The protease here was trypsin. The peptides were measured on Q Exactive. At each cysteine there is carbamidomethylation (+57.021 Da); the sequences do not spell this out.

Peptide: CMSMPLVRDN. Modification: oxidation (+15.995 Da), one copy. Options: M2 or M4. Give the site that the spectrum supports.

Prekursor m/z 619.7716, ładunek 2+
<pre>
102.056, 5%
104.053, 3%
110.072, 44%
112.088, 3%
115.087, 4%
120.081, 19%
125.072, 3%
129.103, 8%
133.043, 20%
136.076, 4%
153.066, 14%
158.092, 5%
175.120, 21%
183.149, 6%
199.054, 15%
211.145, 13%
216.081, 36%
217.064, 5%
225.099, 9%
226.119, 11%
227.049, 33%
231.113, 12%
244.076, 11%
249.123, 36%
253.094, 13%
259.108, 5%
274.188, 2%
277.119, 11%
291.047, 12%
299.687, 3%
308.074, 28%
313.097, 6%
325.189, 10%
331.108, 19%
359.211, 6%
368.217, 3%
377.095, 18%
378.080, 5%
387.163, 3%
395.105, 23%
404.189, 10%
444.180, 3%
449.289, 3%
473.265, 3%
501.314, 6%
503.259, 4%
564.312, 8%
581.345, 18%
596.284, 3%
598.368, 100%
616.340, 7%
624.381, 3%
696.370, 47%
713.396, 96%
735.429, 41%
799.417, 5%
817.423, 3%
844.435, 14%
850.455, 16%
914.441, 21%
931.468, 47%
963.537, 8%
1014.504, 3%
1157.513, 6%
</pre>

Assigned site M2: CM[Oxidation]SMPLVRDN. b2+ at 308.074, b3+ at 395.105 and y8+ at 931.468 can be explained by M2 but not by M4.

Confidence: almost certain, 99%
Matched peaks:
404.189	y3+ +RDN
503.259	y4+ +V
616.340	y5+ +L
713.396	y6+ +P
844.435	y7+ +M
931.468	y8+ +S
308.074	b2+ +CM[Oxidation]
395.105	b3+ +S
387.163	y3-NH3+
696.370	y6-NH3+
914.441	y8-NH3+
1014.504	y9-CH4SO+
244.076	b2-CH4SO+
331.108	b3-CH4SO+
377.095	b3-H2O+
133.043	a1+
581.345	internal PLVRD
104.053	Imm-M
112.088	Imm-R-NH3
Further peaks fit a co-eluting peptide: EFIDHPQVVR/2 at m/z 620.33, with y1+ 175.120, y2+ 274.188, b2+ 277.119, y4+ 501.314, y5+ 598.368, y6+ 735.429, y7+ 850.455, y8+ 963.537